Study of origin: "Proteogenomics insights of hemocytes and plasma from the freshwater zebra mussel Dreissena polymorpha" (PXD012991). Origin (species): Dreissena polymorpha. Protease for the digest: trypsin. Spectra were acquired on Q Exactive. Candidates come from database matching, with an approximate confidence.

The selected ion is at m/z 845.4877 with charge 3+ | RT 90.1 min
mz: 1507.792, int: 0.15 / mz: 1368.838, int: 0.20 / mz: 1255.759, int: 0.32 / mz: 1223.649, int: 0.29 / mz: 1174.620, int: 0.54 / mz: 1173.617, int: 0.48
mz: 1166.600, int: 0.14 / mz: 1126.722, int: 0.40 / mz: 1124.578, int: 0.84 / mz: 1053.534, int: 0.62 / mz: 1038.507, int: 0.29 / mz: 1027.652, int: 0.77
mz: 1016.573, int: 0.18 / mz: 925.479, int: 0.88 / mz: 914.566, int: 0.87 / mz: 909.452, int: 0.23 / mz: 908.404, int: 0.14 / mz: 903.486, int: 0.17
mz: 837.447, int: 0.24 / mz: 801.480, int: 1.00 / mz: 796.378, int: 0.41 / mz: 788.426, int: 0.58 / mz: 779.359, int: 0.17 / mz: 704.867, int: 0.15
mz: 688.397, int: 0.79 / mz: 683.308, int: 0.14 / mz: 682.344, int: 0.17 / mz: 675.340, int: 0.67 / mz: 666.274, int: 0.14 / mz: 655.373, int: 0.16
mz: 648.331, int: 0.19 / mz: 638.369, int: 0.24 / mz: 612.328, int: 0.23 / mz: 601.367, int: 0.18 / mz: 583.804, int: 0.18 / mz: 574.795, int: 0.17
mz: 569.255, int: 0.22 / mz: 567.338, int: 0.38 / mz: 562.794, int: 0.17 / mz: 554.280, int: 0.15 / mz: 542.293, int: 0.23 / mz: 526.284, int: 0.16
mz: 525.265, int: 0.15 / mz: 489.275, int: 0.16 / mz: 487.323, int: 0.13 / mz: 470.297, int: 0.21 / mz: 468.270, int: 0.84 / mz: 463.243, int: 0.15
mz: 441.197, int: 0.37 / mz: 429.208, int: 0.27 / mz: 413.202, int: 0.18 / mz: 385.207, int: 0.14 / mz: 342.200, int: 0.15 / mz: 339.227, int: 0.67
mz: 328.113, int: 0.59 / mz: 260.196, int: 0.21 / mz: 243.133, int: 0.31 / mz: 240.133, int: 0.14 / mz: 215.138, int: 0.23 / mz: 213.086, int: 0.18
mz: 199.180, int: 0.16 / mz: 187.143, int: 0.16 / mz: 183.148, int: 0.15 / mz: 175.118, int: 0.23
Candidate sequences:
1) IPDDIQNLEKLEVLILSNNLLK	98%
Modified residues: none | Theoretical neutral mass: 2533.4367 Da | Share of listed intensity explained: 46% | Bonds covered: 16 of 21 | Species: Dreissena polymorpha
Annotation:
y2 260.20
y3++ 187.14
y4 487.32
y5 601.37
y6 688.40
y7 801.48
y8 914.57
y9 1027.65
y10 1126.72
y11 1255.76
y12 1368.84
b4 441.20
b5 554.28
b6 682.34
b7 796.38
b9 1038.51
b10 1166.60
b10++ 583.80
b12++ 704.87
b13 1507.79
y4-NH3 470.30
b7-NH3 779.36
b10-H2O++ 574.80
a2 183.15
a4 413.20
a5 526.28
internal PDD 328.11
internal LEV 342.20
internal LSNN 429.21
internal PDDIQ 569.26